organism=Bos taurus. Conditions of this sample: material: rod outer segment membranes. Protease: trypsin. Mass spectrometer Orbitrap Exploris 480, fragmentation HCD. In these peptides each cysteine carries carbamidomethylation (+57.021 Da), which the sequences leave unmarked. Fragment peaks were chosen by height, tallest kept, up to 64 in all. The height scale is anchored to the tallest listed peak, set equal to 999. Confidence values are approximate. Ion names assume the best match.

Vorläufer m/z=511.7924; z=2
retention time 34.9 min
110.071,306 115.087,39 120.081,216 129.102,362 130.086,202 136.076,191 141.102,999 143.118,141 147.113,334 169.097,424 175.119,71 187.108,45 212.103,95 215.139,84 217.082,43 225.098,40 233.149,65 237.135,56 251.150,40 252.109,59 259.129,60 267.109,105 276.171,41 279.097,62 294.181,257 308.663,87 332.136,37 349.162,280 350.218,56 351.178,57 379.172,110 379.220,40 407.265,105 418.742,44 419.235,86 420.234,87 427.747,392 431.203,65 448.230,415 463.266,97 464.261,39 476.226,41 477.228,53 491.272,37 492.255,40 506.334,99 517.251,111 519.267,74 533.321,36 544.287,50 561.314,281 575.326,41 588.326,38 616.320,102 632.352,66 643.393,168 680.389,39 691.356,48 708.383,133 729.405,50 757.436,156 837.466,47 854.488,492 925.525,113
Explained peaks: 147.113 y1, 294.181 y2, 407.265 y3, 506.334 y4, 643.393 y5, 757.436 y6, 379.220 y6^2, 854.488 y7, 427.747 y7^2, 925.525 y8, 463.266 y8^2, 169.097 b2, 517.251 b5, 259.129 b5^2, 616.320 b6, 308.663 b6^2, 729.405 b7, 129.102 y1-H2O, 130.086 y1-NH3, 276.171 y2-H2O, 837.466 y7-NH3, 419.235 y7-NH3^2, 141.102 a2, 588.326 a6, 212.103 int. PN, 237.135 int. HV, 252.109 int. NH, 349.162 int. PNH, 350.218 int. HVI, 351.178 int. NHV, 448.230 int. PNHV, 464.261 int. NHVI, 561.314 int. PNHVI, 708.383 int. PNHVIF, 110.071 Imm-H, 120.081 Imm-F
Leading candidate: PAPNHVIFK [99%]
PTMs: none
Elemental formula: C49H75N13O11
Theoretical neutral mass: 1021.5709 Da
Precursor mass error: -0.6 ppm
Explained intensity: 79%
Backbone bonds with an ion: 8 of 8
Source protein: S-arrestin (SAG, P08168)
Location: 6-14
Taxon: Bos taurus
Residues whose order the peaks leave open: none